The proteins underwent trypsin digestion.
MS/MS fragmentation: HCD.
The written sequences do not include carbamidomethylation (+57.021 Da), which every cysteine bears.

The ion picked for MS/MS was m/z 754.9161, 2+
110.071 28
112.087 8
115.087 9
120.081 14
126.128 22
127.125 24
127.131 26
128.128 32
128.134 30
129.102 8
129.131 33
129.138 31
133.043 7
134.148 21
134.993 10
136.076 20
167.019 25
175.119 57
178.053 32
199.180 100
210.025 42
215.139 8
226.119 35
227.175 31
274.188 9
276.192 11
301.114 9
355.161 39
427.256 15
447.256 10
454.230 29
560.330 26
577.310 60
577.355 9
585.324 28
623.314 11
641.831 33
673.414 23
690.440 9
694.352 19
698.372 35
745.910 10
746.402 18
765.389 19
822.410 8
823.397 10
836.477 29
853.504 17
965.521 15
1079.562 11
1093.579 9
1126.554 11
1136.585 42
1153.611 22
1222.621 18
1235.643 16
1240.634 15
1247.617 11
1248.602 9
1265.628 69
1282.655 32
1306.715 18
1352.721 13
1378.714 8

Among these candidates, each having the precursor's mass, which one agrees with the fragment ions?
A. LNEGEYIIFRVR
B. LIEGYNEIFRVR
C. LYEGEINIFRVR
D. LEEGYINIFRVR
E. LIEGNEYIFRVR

Pick E, LIEGNEYIFRVR.

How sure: confident, 99%
Peak identities: y1 175.119 | y2 274.188 | y4 577.355 | y5 690.440 | y6 853.504 | y6²⁺ 427.256 | y9 1153.611 | y9²⁺ 577.310 | y10 1282.655 | y10²⁺ 641.831 | y11²⁺ 698.372 | b2 227.175 | b10 1235.643 | y4-NH3 560.330 | y5-NH3 673.414 | y6-NH3 836.477 | y7-NH3 965.521 | y8-NH3 1079.562 | y9-NH3 1136.585 | y10-NH3 1265.628 | y11-NH3 1378.714 | a2 199.180 | precursor-H2O²⁺ 745.910 | precursor-NH3²⁺ 746.402 | internal EGN 301.114 | imm. R-NH3 112.087 | imm. F 120.081 | imm. Y 136.076